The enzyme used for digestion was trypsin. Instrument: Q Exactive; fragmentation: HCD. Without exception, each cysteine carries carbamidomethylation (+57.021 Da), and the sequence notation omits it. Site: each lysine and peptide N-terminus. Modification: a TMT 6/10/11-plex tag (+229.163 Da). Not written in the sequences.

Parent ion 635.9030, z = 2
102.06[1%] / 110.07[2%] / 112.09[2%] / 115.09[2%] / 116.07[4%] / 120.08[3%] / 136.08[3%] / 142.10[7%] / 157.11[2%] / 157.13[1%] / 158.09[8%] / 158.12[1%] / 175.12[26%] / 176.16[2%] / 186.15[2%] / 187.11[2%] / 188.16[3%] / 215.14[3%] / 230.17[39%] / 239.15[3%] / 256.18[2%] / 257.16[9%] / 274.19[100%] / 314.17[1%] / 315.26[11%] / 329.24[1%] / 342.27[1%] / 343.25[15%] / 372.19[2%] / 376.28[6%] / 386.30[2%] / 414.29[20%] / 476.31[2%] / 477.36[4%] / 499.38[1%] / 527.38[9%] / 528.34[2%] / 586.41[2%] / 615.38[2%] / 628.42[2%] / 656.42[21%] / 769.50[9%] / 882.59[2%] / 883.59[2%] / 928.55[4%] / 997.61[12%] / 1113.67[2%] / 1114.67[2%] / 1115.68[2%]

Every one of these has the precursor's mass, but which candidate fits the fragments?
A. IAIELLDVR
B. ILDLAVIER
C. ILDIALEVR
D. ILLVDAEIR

A; IAIELLDVR. Count the b and y ions that match: 11 for A, 3 for B, 5 for C and 3 for D.

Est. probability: 99%
Peaks accounted for: 102.06: imm. E, 112.09: imm. R-NH3, 157.11: y1-H2O, 158.09: y1-NH3, 175.12: y1, 230.17: whole tag, 256.18: y2-H2O, 257.16: y2-NH3, 274.19: y2, 314.17: AIE internal, 315.26: a1, 343.25: b1, 372.19: y3-NH3, 386.30: a2, 414.29: b2, 499.38: a3, 527.38: b3, 615.38: y5, 628.42: a4, 656.42: b4, 769.50: b5, 882.59: b6, 883.59: b6 M+1, 928.55: y8, 997.61: b7